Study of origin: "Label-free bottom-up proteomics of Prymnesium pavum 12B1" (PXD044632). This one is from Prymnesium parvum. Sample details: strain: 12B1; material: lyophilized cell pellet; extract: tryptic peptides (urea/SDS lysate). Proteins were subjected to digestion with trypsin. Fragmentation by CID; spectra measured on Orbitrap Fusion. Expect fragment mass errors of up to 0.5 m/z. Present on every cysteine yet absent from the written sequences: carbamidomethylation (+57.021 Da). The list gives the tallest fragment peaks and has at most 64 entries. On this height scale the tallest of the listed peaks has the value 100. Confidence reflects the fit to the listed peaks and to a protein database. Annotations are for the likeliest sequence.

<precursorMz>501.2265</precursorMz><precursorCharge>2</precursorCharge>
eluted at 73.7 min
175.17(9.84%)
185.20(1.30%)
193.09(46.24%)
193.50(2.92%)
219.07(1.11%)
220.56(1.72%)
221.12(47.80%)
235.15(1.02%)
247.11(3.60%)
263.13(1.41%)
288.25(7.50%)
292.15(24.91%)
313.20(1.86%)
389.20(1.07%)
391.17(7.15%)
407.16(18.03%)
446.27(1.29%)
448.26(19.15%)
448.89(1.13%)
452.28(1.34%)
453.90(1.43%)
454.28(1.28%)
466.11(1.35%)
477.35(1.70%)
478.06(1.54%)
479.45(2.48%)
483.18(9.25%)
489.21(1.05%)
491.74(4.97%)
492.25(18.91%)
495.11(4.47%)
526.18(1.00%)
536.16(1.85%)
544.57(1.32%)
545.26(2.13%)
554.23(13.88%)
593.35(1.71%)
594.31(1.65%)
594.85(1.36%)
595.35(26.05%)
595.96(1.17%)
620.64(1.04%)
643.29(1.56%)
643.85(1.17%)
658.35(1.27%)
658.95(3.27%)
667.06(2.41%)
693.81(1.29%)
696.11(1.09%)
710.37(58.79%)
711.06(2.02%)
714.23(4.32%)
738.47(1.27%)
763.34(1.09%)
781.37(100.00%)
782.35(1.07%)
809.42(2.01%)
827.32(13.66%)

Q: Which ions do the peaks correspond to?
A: [(781.37, "y6"), (710.37, "y5"), (221.12, "b2"), (193.09, "a2"), (595.35, "y4"), (292.15, "b3"), (448.26, "y3"), (492.25, "precursor-H2O++"), (407.16, "b4"), (554.23, "b5"), (827.32, "b7"), (175.17, "y1"), (288.25, "y2"), (391.17, "y6++"), (714.23, "b6"), (809.42, "b7-H2O"), (782.35, "y6 isotope")]

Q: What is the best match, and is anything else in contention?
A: GYADFCLR
Match confidence: 99%